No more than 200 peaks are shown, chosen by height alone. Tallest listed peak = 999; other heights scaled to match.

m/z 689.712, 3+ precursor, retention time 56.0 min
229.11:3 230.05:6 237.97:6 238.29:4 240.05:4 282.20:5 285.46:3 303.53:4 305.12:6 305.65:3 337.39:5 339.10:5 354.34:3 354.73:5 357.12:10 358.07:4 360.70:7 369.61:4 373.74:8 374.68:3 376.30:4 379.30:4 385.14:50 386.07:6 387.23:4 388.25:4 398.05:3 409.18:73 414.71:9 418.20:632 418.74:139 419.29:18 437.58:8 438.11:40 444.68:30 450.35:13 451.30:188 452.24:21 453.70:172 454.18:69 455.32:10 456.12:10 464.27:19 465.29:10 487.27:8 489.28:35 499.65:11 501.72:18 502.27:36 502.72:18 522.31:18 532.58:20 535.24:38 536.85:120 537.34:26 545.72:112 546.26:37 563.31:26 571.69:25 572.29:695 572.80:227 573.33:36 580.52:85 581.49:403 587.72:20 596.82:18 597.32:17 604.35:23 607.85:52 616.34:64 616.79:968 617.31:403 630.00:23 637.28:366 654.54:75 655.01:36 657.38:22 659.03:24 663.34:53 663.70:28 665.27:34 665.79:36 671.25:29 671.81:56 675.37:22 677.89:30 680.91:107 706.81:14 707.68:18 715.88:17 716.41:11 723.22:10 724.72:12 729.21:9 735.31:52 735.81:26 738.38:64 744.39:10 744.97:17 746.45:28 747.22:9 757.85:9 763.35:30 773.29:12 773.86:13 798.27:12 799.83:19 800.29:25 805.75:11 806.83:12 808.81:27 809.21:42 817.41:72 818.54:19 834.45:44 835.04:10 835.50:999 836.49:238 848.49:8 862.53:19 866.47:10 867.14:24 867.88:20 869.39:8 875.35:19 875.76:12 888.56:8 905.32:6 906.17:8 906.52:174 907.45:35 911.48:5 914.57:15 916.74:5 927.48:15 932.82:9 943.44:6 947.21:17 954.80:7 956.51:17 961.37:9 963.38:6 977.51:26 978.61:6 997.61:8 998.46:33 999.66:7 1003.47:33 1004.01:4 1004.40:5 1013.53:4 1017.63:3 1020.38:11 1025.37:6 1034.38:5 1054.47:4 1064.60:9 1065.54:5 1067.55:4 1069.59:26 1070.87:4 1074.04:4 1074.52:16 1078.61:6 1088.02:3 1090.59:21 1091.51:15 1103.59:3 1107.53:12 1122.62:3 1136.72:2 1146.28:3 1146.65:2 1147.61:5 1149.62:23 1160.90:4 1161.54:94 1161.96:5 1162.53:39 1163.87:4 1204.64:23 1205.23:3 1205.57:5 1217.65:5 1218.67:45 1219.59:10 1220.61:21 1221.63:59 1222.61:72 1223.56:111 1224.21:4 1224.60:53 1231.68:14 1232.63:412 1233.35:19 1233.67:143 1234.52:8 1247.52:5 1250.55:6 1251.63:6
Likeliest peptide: [+304.2071]-LGEAAEQSAAPTGEK[+304.2071], very high
Chemical formula: C76[13C]14H149N19[15N]4O31
Bond coverage: 12 of 14
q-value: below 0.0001
Protein match: OpcA, an allosteric effector of glucose-6-phosphate dehydrogenase, actinobacterial (KY5_1862, A0A291Q515)
Taxon: Streptomyces formicae
Order not shown by the fragments: G2-E3, E6-Q7
Marked peaks: 418.20 b1, 418.74 y5²⁺, 451.30 y1, 452.24 y1 13C, 453.70 y6²⁺, 489.28 y7²⁺, 536.85 b8-H2O²⁺, 545.72 b8²⁺, 572.29 b9-H2O²⁺, 580.52 y2, 581.49 b9²⁺, 604.35 b3, 616.79 b10²⁺, 637.28 y3, 657.38 b4-H2O, 675.37 b4, 738.38 y4, 746.45 b5, 835.50 y5, 836.49 y5 13C, 906.52 y6, 907.45 y6 13C, 977.51 y7, 978.61 y7 13C, 1003.47 b7, 1090.59 b8, 1091.51 b8 13C, 1161.54 b9, 1232.63 b10

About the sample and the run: Taxonomy: Streptomyces formicae. Sample conditions: material: whole-cell biomass; medium: SFM agar; time: 5 days growth. Protease for the digest: trypsin. MS instrument: Orbitrap Eclipse | fragmentation: CID. Fragments were measured at unit resolution, so match them within 0.5 m/z.